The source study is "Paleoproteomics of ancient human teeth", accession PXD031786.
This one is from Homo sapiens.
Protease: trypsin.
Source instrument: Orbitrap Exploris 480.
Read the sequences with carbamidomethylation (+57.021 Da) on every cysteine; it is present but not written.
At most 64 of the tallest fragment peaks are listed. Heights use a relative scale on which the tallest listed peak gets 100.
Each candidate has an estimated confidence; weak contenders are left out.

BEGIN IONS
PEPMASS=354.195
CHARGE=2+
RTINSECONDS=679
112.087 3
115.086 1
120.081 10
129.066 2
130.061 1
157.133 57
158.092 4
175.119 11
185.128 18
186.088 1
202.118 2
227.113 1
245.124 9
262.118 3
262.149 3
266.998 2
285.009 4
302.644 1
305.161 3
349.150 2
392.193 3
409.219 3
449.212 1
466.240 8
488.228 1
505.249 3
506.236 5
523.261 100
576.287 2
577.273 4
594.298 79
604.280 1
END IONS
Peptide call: LAGGFSR, probability 0.99
Modified residues: none
Molecular formula: C31H50N10O9
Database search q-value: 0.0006
Precursor neutral mass: 706.375 Da
Peaks accounted for: 175.119 y1, 262.149 y2, 409.219 y3, 466.240 y4, 523.261 y5, 594.298 y6, 185.128 b2, 158.092 y1-NH3, 245.124 y2-NH3, 392.193 y3-NH3, 449.212 y4-NH3, 505.249 y5-H2O, 506.236 y5-NH3, 576.287 y6-H2O, 577.273 y6-NH3, 157.133 a2, 129.066 internal AG, 186.088 internal AGG, 262.118 internal GGF, 349.150 internal GGFS, 112.087 R-NH3 immonium, 120.081 F immonium